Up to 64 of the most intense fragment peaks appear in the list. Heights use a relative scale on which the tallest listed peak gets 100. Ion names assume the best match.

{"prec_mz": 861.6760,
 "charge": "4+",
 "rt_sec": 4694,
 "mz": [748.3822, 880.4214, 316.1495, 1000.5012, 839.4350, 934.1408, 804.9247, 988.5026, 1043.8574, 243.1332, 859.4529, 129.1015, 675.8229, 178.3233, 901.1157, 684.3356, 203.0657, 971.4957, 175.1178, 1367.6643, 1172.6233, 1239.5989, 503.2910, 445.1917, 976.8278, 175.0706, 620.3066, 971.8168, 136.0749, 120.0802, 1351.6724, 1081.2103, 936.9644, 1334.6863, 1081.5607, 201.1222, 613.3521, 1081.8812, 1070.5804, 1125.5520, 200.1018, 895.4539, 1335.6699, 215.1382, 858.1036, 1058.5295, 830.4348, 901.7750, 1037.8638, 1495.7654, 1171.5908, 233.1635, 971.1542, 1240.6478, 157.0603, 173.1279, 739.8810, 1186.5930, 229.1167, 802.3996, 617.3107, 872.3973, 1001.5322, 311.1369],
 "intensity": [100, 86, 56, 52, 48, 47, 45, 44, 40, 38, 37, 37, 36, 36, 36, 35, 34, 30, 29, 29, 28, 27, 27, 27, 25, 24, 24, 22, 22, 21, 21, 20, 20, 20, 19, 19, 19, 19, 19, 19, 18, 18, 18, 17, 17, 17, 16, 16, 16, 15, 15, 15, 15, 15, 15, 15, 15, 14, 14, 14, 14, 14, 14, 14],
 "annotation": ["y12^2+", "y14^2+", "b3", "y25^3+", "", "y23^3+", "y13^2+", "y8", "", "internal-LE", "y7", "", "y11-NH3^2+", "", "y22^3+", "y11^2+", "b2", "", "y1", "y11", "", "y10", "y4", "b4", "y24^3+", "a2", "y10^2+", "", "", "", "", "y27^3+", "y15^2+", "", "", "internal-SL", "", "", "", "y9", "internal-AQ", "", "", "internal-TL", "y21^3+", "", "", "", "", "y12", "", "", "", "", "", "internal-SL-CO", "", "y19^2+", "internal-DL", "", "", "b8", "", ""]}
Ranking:
1) SDLEAQVESLKEELLC(triox)LKQNHEQEVNTLR	fairly high, 90%
Modified residues: trioxidation on C16
Explained intensity: 62%
Measured neutral mass: 3442.675 Da
Order taken from the database: S1-D2, S9-L10, K11-L14, Q23-V25, N26-L28

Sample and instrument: Protease for the digest: trypsin. Instrument used: Orbitrap Fusion Lumos.